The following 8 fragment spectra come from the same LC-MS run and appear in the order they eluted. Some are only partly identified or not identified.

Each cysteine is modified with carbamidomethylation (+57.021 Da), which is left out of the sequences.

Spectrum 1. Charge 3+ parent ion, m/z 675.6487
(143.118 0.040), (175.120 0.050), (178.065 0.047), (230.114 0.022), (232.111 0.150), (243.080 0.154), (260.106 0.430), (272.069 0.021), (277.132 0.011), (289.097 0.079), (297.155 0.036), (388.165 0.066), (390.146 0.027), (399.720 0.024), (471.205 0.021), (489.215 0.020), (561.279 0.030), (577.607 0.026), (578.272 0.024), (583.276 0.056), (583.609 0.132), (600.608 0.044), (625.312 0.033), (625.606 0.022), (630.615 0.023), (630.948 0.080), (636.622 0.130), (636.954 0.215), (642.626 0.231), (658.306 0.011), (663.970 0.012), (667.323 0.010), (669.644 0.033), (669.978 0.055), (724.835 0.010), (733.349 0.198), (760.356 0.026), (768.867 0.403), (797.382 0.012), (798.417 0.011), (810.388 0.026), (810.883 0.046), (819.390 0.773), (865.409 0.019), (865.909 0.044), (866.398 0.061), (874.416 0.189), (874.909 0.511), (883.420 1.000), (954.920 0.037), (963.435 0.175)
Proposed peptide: VCQTADTQGHEHQTTRR
Estimated confidence: 0.99
Chemical formula: C79H129N31O30S | Protein match: Zinc finger protein Rlf (RLF, Q13129) | Residues: 1493-1509 | Protein's organism: Homo sapiens | Neutral mass: 2023.924 Da
Annotated peaks:
y1: 175.120
QT internal: 230.114
a2: 232.111
b2: 260.106
CQ internal: 289.097
b3: 388.165
CQT internal: 390.146
y6 2+: 399.720
b4-H2O: 471.205
b4: 489.215
y9 2+: 561.279
y10 2+: 625.312
y16 3+: 642.626
y11-NH3 2+: 667.323
p-H2O 3+: 669.644
p-NH3 3+: 669.978
y12-NH3 2+: 724.835
y12 2+: 733.349
y13-NH3 2+: 760.356
y13 2+: 768.867
y14-H2O 2+: 810.388
y14-NH3 2+: 810.883
y14 2+: 819.390
y15-H2O 2+: 874.416
y15-NH3 2+: 874.909
y15 2+: 883.420
y16-NH3 2+: 954.920
y16 2+: 963.435

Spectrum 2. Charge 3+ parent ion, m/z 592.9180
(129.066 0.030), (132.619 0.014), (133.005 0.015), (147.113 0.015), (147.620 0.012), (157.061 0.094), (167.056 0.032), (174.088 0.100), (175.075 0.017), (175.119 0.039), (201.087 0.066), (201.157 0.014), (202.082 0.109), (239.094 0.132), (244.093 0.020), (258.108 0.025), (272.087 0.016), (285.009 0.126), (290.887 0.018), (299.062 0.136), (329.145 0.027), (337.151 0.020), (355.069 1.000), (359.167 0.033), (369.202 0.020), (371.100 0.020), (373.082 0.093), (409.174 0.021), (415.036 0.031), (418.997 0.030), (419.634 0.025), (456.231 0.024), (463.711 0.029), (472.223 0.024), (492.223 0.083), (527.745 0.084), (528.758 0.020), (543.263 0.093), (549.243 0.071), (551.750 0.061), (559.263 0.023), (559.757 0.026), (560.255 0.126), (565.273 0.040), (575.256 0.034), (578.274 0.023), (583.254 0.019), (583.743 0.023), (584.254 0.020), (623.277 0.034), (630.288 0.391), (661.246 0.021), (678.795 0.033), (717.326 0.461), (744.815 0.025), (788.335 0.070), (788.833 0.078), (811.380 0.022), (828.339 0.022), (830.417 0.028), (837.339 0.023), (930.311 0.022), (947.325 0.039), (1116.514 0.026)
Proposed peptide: NSSDQEGN(deam)NISSSSGHR
Estimated confidence: 0.50
Other possibilities: NSSDQEGNN(deam)ISSSSGHR (prob. 0.45)
Positional isomers that this scan does not fully resolve.
Protein match: MAX gene-associated protein (MGA, Q8IWI9) | Residues: 275-291 | Protein's organism: Homo sapiens | Neutral mass: 1775.732 Da
Annotated peaks (first sequence):
a2: 174.088
y1: 175.119
b2: 202.082
b3-NH3: 272.087
y7 2+: 359.167
y3: 369.202
y4: 456.231
y5: 543.263
y12 2+: 623.277
y6: 630.288
b6: 661.246
y13-NH3 2+: 678.795
y7: 717.326
y14 2+: 744.815
y15 2+: 788.335
y15 2+ M+1: 788.833
y8: 830.417
b9-NH3: 930.311
b9: 947.325
y11: 1116.514

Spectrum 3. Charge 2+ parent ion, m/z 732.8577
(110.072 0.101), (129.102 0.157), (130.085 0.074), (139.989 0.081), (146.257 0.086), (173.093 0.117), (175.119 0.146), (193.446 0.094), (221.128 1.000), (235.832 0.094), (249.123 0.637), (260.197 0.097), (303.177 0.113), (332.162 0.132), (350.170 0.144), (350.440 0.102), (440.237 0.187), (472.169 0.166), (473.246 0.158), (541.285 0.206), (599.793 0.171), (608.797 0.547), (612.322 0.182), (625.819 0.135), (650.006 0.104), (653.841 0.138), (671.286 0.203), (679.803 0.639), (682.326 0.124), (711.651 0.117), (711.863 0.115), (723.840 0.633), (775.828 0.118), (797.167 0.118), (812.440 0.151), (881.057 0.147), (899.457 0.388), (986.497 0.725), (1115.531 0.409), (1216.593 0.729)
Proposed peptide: TFTESSSLATHQR
Estimated confidence: 0.99
Chemical formula: C61H97N19O23 | Neutral mass: 1463.701 Da
Annotated peaks:
imm(H): 110.072
AT internal: 173.093
y1: 175.119
a2: 221.128
b2: 249.123
y2: 303.177
b3-H2O: 332.162
b3: 350.170
y3: 440.237
y4: 541.285
y11-H2O 2+: 599.793
y11 2+: 608.797
y5: 612.322
y12 2+: 682.326
p-H2O 2+: 723.840
y7: 812.440
y8: 899.457
y9: 986.497
y10: 1115.531
y11: 1216.593

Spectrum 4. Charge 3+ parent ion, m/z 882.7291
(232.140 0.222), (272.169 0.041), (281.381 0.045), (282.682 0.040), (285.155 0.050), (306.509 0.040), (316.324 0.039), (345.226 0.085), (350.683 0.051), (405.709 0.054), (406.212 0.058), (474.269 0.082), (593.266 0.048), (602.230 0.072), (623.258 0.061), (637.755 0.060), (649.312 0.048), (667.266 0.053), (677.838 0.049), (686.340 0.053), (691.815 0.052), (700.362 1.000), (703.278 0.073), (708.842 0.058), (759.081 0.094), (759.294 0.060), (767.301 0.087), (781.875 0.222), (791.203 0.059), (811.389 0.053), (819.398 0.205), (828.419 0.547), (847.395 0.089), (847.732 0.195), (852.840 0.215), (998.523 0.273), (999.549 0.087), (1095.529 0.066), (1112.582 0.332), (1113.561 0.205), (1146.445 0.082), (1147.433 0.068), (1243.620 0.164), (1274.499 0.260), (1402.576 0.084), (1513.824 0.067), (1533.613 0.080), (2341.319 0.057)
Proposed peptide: DNQHQGSYSEGAQMNGIQPEEIGR selected as M+1
Estimated confidence: 0.90
Chemical formula: C107H165N35O42S | Protein match: General vesicular transport factor p115 (USO1, O60763) | Residues: 711-734 | Protein's organism: Homo sapiens | Neutral mass: 2645.165 Da (M+1 peak)
Annotated peaks:
y2: 232.140
NGI internal: 285.155
y3: 345.226
y6 2+: 350.683
y7-H2O 2+: 405.709
y7-H2O 2+ M+1: 406.212
y4: 474.269
b11 2+: 602.230
b5: 623.258
b12 2+: 637.755
y12-NH3 2+: 677.838
y12 2+: 686.340
y6: 700.362
b7: 767.301
y7-NH3: 811.389
y7: 828.419
b16 2+: 852.840
y9: 998.523
y10-NH3: 1095.529
y10: 1112.582
b10: 1146.445
y11: 1243.620
b12: 1274.499
b13: 1402.576
b14: 1533.613

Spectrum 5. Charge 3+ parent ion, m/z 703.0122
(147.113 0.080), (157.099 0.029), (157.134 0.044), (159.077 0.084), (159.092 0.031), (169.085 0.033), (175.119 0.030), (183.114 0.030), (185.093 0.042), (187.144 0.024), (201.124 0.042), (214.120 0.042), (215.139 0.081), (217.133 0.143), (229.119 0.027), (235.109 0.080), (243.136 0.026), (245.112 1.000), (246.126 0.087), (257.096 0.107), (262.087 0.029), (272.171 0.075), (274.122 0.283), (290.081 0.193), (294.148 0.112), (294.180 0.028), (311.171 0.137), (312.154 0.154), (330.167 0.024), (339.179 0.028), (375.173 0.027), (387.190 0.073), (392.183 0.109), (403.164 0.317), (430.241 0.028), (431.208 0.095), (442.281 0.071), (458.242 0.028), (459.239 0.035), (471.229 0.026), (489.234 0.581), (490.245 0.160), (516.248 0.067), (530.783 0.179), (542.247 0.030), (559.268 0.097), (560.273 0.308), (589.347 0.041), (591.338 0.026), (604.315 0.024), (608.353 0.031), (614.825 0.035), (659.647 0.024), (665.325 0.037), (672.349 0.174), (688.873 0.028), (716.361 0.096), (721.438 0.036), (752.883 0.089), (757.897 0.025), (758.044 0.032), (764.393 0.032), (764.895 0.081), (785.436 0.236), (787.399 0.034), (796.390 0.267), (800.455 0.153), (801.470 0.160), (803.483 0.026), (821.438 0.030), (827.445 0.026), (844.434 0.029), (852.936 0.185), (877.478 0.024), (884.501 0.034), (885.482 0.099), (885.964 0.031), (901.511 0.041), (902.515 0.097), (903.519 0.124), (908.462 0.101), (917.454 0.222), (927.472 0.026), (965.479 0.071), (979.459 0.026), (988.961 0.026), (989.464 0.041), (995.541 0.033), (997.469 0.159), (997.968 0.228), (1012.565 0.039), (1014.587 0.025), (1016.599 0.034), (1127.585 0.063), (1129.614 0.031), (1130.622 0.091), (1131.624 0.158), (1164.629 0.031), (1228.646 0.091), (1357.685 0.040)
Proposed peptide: ICELSFETDQVLLQHM(ox)K
Estimated confidence: 0.99
Chemical formula: C91H147N23O30S2 | Neutral mass: 2106.015 Da
Annotated peaks:
y1: 147.113
a2: 246.126
b2: 274.122
y2: 294.148
ELS-H2O internal: 312.154
ELS internal: 330.167
a3: 375.173
b3: 403.164
y3: 431.208
b4: 516.248
y4-NH3: 542.247
y4: 559.268
y5-CH4SO: 608.353
y10 2+: 614.825
y5: 672.349
y6-CH4SO: 721.438
y12 2+: 752.883
y13-CH4SO 2+: 764.393
y6: 785.436
y13-H2O 2+: 787.399
y13 2+: 796.390
y14-NH3 2+: 844.434
y14 2+: 852.936
y7: 884.501
y15-H2O 2+: 908.462
y15 2+: 917.454
y16-CH4SO 2+: 965.479
y16-NH3 2+: 988.961
y16-NH3 2+ M+1: 989.464
y8-NH3: 995.541
y16 2+: 997.469
y16 2+ M+1: 997.968
y8: 1012.565
y9: 1127.585
y10: 1228.646
y11: 1357.685

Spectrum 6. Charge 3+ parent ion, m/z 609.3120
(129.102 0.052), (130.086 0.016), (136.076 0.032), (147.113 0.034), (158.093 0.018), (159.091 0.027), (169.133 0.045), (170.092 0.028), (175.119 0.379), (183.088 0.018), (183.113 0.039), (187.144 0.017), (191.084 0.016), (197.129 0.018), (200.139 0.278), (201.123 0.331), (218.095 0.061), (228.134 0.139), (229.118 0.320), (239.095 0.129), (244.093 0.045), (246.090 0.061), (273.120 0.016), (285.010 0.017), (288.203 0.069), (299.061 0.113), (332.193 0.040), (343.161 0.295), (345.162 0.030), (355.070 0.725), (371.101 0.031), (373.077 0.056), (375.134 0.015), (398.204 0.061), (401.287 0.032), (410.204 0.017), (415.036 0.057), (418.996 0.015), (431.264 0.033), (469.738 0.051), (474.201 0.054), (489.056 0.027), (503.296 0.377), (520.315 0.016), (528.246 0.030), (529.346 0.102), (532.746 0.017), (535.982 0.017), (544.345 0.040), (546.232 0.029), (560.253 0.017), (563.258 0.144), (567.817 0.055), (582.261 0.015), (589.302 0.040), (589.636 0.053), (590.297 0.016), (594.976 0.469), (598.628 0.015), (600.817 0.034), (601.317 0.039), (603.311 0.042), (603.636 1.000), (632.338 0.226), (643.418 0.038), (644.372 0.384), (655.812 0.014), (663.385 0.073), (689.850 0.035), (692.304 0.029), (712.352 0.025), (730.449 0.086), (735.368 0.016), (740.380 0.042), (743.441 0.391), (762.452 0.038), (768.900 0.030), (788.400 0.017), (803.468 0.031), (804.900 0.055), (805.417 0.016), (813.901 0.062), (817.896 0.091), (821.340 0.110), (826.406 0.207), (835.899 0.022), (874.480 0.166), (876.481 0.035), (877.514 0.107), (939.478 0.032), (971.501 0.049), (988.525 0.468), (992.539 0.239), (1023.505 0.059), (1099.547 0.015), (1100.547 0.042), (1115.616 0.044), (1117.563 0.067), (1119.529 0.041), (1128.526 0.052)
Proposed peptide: (carb)-RFTDEESRVFLLDR
Estimated confidence: 0.99
Chemical formula: C79H124N24O26 | Protein match: Bcl-2-associated transcription factor 1 (BCLAF1, Q9NYF8) | Residues: 339-352 | Protein's organism: Homo sapiens | Neutral mass: 1824.914 Da
Annotated peaks:
y1-NH3: 158.093
y1: 175.119
y2-NH3: 273.120
y5 2+: 332.193
y8 2+: 503.296
b8 2+: 532.746
b4-NH3: 546.232
b4: 563.258
y9 2+: 567.817
p-H2O 3+: 603.311
p-NH3 3+: 603.636
y10 2+: 632.338
b10 2+: 655.812
y5: 663.385
y11 2+: 689.850
b5: 692.304
b11 2+: 712.352
y12 2+: 740.380
y6: 762.452
b12 2+: 768.900
y13-H2O 2+: 804.900
y13 2+: 813.901
b13-NH3 2+: 817.896
b6: 821.340
b13 2+: 826.406

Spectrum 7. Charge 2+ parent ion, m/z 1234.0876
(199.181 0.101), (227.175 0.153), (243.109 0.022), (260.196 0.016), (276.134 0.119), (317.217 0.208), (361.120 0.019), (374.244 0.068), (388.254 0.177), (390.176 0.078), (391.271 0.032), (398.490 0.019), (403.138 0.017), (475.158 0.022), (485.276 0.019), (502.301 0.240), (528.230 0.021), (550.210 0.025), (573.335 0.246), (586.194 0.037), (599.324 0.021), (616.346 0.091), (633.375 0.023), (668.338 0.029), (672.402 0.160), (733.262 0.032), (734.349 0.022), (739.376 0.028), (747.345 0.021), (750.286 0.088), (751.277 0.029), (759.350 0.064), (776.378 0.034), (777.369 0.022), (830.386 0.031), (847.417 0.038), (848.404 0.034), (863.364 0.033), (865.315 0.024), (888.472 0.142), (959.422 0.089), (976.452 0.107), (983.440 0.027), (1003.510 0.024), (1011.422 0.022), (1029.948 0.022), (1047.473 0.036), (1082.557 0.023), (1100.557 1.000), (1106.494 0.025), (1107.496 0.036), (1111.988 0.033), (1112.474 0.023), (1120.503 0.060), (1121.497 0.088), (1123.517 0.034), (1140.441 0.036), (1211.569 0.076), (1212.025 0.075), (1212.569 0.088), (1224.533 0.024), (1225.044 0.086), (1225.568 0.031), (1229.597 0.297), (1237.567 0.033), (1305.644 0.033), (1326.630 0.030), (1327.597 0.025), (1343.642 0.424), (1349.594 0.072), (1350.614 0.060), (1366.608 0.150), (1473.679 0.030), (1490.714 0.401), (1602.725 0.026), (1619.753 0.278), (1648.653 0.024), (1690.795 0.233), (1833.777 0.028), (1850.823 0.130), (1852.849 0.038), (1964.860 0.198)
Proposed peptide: LIFQNCAEFNEPDSEVANAGIK selected as M+1
Estimated confidence: 0.90
Chemical formula: C107H164N28O37S | Protein match: Transcription intermediary factor 1-alpha (TRIM24, O15164) | Residues: 971-992 | Protein's organism: Homo sapiens | Neutral mass: 2466.161 Da (M+1 peak)
Annotated peaks:
a2: 199.181
b2: 227.175
QN internal: 243.109
y2: 260.196
FQ internal: 276.134
y3: 317.217
CAE internal: 361.120
b3: 374.244
y4: 388.254
FQN internal: 390.176
QNC internal: 403.138
NCAE internal: 475.158
b4-NH3: 485.276
b4: 502.301
PDSEV internal: 528.230
FQNC internal: 550.210
y6: 573.335
b5-NH3: 599.324
b5: 616.346
y7: 672.402
b6-NH3: 759.350
b6: 776.378
b7-NH3: 830.386
b7: 847.417
y9: 888.472
b8-NH3: 959.422
b8: 976.452
y10: 1003.510
y11-H2O: 1082.557
y11: 1100.557
b9-NH3: 1106.494
b9-NH3 M+1: 1107.496
y20-NH3 2+: 1111.988
y20 2+: 1120.503
b9: 1123.517
y12-NH3: 1212.569
y12: 1229.597
b10: 1237.567
y13-NH3: 1326.630
y13: 1343.642
b11-NH3: 1349.594
b11: 1366.608
y14-NH3: 1473.679
y14: 1490.714
y15-NH3: 1602.725
y15: 1619.753
y16: 1690.795
y17-NH3: 1833.777
y17: 1850.823
b17: 1964.860

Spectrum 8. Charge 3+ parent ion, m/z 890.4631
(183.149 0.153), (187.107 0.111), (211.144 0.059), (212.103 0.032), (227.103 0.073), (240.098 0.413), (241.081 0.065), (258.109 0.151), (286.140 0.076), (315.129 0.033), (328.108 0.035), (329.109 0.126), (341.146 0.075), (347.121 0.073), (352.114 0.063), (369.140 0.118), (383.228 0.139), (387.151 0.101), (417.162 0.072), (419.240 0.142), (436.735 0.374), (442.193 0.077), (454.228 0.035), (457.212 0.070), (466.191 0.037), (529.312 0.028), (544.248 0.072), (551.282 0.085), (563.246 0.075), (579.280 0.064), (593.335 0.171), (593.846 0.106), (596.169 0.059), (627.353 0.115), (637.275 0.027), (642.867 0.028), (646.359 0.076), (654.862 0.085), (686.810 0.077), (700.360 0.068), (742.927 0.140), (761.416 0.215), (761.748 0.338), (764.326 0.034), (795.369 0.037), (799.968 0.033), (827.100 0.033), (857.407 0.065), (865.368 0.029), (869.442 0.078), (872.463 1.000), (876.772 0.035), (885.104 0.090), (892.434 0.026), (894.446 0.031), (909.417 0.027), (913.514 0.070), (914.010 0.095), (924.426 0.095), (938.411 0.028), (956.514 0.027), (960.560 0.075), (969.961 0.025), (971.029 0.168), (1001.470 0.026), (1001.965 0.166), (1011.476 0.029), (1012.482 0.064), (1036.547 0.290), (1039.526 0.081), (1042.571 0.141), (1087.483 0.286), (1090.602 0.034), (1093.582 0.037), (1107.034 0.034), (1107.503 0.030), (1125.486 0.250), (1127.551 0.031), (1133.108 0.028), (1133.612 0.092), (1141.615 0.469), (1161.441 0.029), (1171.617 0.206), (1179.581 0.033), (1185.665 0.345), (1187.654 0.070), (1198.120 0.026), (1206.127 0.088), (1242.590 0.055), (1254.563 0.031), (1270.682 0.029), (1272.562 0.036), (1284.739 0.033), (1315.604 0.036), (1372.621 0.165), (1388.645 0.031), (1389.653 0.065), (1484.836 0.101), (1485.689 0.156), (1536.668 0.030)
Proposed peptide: EQEPIMDNNISLVPFERPAVIEK selected as M+1
Estimated confidence: 0.90
Chemical formula: C118H190N30O38S | Protein match: Zinc finger protein Helios (IKZF2, Q9UKS7) | Residues: 246-268 | Protein's organism: Homo sapiens | Neutral mass: 2668.367 Da (M+1 peak)
Annotated peaks:
b2-H2O: 240.098
b2-NH3: 241.081
b2: 258.109
b3-H2O: 369.140
b3: 387.151
PIMD internal: 457.212
b4-H2O: 466.191
b5-H2O: 579.280
y10 2+: 593.335
y11 2+: 642.867
y13 2+: 742.927
y20 3+: 761.416
y20 3+ M+1: 761.748
y16 2+: 913.514
y16 2+ M+1: 914.010
y17 2+: 971.029
y18 2+: 1036.547
y20-NH3 2+: 1133.108
y20-NH3 2+ M+1: 1133.612
y20 2+: 1141.615
y10: 1185.665
y21 2+: 1206.127
y11: 1284.739
y13: 1484.836

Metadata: Species of origin: Homo sapiens. The sample: strain: U2OS; treatment: untreated; time: 0 h; extract: His10-SUMO-2 conjugate purification (denaturing). The proteins were cleaved with trypsin. The spectra were recorded with HCD fragmentation.